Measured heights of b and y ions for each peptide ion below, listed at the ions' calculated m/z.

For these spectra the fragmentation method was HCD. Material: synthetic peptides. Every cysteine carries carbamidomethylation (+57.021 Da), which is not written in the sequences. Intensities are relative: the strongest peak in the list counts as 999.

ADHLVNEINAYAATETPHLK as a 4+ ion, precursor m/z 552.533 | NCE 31
147.113=70 y1
247.658=20 y4++
260.197=80 y2
324.130=200 b3
325.666=20 b6++
377.533=20 y10+++
390.188=160 b7++
397.256=90 y3
401.212=10 y11+++
413.227=80 y7++
437.214=260 b4
446.730=30 b8++
448.745=100 y8++
484.264=80 y9++
494.309=450 y4
503.751=50 b9++
536.283=270 b5
539.270=80 b10++
565.796=110 y10++
595.356=210 y5
601.314=50 y11++
650.326=240 b6
658.336=60 y12++
714.878=10 y13++
724.399=220 y6
779.368=999 b7
825.446=380 y7
892.452=80 b8
896.484=440 y8
967.521=380 y9
1006.495=20 b9
1077.532=40 b10
1130.584=120 y10
1201.621=20 y11

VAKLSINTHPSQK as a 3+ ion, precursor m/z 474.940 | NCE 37
147.113=130 y1
171.113=160 b2
230.132=30 y4++
275.171=80 y2
298.661=30 y5++
299.208=40 b3
349.185=20 y6++
362.203=210 y3
406.206=80 y7++
412.292=100 b4
459.256=999 y4
462.749=70 y8++
499.324=30 b5
506.265=130 y9++
562.807=120 y10++
596.315=110 y5
612.408=10 b6
626.854=50 y11++
662.373=20 y12++
697.363=100 y6
726.451=20 b7
811.406=250 y7
827.499=20 b8
924.490=80 y8
1011.522=170 y9
1124.606=60 y10

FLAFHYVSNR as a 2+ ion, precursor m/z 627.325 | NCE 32
175.119=300 y1
261.160=659 b2
332.197=390 b3
376.194=290 y3
388.196=809 y6++
461.730=340 y7++
475.262=380 y4
497.249=350 y8++
553.791=220 y9++
638.326=999 y5
775.385=779 y6
922.453=509 y7
993.490=729 y8

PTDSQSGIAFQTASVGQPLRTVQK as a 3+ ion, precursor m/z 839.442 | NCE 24
147.113=250 y1
199.108=749 b2
275.171=250 y2
314.135=749 b3
401.167=500 b4
529.225=749 b5
616.257=250 b6
786.363=500 b8
830.462=500 y15++
841.525=749 y7
857.400=250 b9
865.981=749 y16++
951.034=500 y18++
994.550=999 y19++
1026.605=749 y9
1159.609=749 y22++
1210.132=250 y23++

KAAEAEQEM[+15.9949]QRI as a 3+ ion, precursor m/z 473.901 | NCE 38
132.102=100 y1
200.139=140 b2
271.176=470 b3
282.152=50 y4++
288.203=500 y2
300.653=30 b6++
400.219=689 b4
416.262=899 y3
471.256=999 b5
563.297=729 y4
600.299=490 b6
692.340=490 y5
728.357=140 b7
820.398=100 y6
857.400=50 b8

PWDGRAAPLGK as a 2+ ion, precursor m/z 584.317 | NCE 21
147.113=450 y1
204.134=709 y2
284.139=490 b2
317.218=130 y3
385.238=350 y8++
399.166=659 b3
414.271=999 y4
442.751=120 y9++
482.754=320 b9++
511.264=330 b10++
535.791=360 y10++
754.363=909 b7
769.468=709 y8
884.495=739 y9
964.500=829 b9
1021.521=430 b10
1070.574=200 y10

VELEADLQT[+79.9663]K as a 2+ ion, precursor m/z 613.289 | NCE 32
147.113=40 y1
229.118=999 b2
328.127=60 y2
342.202=110 b3
456.185=40 y3
499.234=20 y8++
542.282=30 b5
569.269=210 y4
684.296=170 y5
755.333=480 y6
884.376=250 y7
997.460=509 y8
1126.503=80 y9

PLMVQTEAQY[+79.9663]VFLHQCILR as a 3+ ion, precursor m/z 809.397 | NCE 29
175.119=140 y1
211.144=999 b2
288.203=30 y2
342.185=679 b3
413.721=130 y6++
441.253=300 b4
470.263=20 y7++
543.797=60 y8++
561.318=90 y4
569.312=140 b5
593.332=20 y9++
670.359=30 b6
689.376=260 y5
714.846=70 y10++
778.876=80 y11++
799.402=20 b7
814.394=350 y12++
826.435=390 y6
870.439=130 b8
878.916=260 y13++
929.440=829 y14++
939.519=220 y7
993.469=270 y15++
998.498=70 b9
1043.003=729 y16++
1086.588=280 y8
1108.523=849 y17++
1165.065=160 y18++
1185.656=110 y9
1241.527=30 b10
1340.596=20 b11
1428.686=70 y10
1627.781=20 y12

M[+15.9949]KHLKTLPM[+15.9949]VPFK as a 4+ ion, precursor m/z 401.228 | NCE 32
147.113=370 y1
196.121=170 y3++
207.102=40 b3++
276.138=100 b2
294.181=569 y2
322.525=350 b8+++
327.691=20 b5++
367.699=30 y6++
371.537=20 b9+++
378.215=30 b6++
391.234=999 y3
413.197=70 b3
434.757=310 b7++
483.284=110 b8++
490.302=140 y4
526.281=60 b4
556.801=80 b9++
637.338=10 y5
654.376=30 b5
868.507=30 b7

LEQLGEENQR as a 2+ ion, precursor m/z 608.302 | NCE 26
175.119=50 y1
243.134=240 b2
303.178=40 y2
366.667=30 y6++
371.193=500 b3
417.220=110 y3
423.209=20 y7++
484.277=110 b4
487.239=280 y8++
541.298=20 b5
546.263=180 y4
551.760=40 y9++
670.341=20 b6
675.306=120 y5
732.327=999 y6
845.411=450 y7
973.470=310 y8
1102.512=30 y9

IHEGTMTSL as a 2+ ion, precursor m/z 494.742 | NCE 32
110.071=130 immonium H
132.102=889 y1
219.111=60 b4++
219.134=999 y2
251.150=420 b2
320.182=60 y3
380.193=270 b3
437.214=70 b4
538.262=310 b5
669.302=310 b6
770.350=200 b7
857.382=140 b8

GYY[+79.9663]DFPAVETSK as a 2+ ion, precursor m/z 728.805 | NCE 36
147.113=150 y1
221.092=320 b2
234.145=190 y2
335.193=340 y3
366.200=10 y7++
464.122=330 b3
464.235=400 y4
563.304=210 y5
579.149=350 b4
634.341=140 y6
700.294=10 y11++
726.217=50 b5
731.393=999 y7
878.462=230 y8
894.307=10 b7
993.489=160 y9
1236.518=100 y10

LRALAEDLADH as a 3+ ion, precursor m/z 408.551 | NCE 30
156.077=999 y1
171.118=20 b3++
227.660=20 b4++
228.116=70 y4++
263.179=30 b5++
270.192=120 b2
271.104=579 y2
327.700=20 b6++
341.230=260 b3
342.141=859 y3
385.214=20 b7++
454.314=749 b4
455.225=330 y4
525.351=869 b5
570.252=340 y5
654.393=230 b6
699.294=70 y6
769.420=460 b7

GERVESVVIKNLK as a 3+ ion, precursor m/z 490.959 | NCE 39
147.113=380 y1
187.071=50 b2
260.197=240 y2
286.145=20 b5++
308.213=90 y5++
329.661=80 b6++
343.172=210 b3
357.747=100 y6++
374.240=709 y3
379.196=20 b7++
407.281=10 y7++
442.241=100 b4
502.335=659 y4
571.283=440 b5
606.341=60 b11++
615.419=619 y5
658.315=999 b6
714.487=310 y6
757.384=669 b7
813.556=20 y7
856.452=260 b8
969.536=60 b9